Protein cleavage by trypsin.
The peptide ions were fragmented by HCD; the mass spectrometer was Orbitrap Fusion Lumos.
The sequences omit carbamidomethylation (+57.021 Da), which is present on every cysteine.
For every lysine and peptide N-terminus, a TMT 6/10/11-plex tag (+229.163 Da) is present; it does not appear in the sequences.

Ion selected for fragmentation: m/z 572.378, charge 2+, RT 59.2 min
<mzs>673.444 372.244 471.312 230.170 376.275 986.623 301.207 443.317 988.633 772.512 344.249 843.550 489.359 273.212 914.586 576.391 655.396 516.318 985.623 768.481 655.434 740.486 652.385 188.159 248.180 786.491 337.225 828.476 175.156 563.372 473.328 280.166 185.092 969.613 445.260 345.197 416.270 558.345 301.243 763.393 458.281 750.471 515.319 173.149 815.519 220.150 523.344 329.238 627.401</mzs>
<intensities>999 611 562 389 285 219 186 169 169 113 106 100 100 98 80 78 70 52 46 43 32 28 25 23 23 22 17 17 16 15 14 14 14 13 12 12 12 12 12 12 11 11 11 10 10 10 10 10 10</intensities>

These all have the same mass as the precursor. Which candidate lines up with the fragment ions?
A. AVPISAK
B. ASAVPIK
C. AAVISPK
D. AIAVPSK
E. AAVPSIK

AAVPSIK (E).

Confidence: near certain
Fragment matches:
int PS	185.092
cleaved tag	230.170
a1	273.212
b1	301.207
y4²⁺	337.225
a2	344.249
b2	372.244
y1	376.275
a3	443.317
b3	471.312
y2	489.359
prec-H2O²⁺	563.372
y3	576.391
a5	627.401
b5	655.396
y4-H2O	655.434
y4	673.444
a6	740.486
b6-H2O	750.471
b6	768.481
y5	772.512
y6	843.550